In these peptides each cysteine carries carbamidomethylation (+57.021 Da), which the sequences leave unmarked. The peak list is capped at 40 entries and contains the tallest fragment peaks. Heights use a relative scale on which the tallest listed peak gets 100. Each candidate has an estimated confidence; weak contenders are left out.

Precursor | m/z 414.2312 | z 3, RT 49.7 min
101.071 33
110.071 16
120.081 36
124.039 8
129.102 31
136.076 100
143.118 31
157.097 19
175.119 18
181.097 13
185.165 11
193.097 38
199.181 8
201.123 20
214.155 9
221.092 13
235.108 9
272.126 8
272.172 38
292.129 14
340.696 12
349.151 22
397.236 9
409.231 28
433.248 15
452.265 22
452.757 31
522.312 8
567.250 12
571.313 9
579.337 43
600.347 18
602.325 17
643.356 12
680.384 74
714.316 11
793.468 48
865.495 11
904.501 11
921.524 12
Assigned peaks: 175.119 -> y1 +R | 272.172 -> y2 +P | 409.231 -> y3 +H | 522.312 -> y4 +I | 579.337 -> y5 +G | 680.384 -> y6 +T | 340.696 -> y6^2 | 793.468 -> y7 +L | 397.236 -> y7^2 | 921.524 -> y8 +Q | 571.313 -> y10^2 +GY | 157.097 -> b2 +VG | 904.501 -> y8-NH3 | 452.265 -> y8-H2O^2 | 452.757 -> y8-NH3^2 | 129.102 -> a2 | 193.097 -> GY-CO internal | 221.092 -> GY internal | 292.129 -> YQ internal | 349.151 -> GYQ internal | 101.071 -> Q immonium | 110.071 -> H immonium | 136.076 -> Y immonium
Best hit: VGYQLTGIHPR
Chance of being right: 0.99
Alternative assignments: none in contention
Molecular formula: C56H89N17O15; Calculated monoisotopic mass: 1239.6724 Da; Mass error: -0.5 ppm; Bond coverage: 10 of 10; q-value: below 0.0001; Precursor neutral mass: 1239.672 Da; Residues whose order the peaks leave open: none

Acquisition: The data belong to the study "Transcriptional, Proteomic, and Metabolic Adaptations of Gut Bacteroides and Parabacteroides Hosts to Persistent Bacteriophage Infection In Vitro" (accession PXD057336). Peptides were produced with trypsin as the protease. The measurements used Orbitrap Exploris 480 as the mass spectrometer and HCD for fragmentation.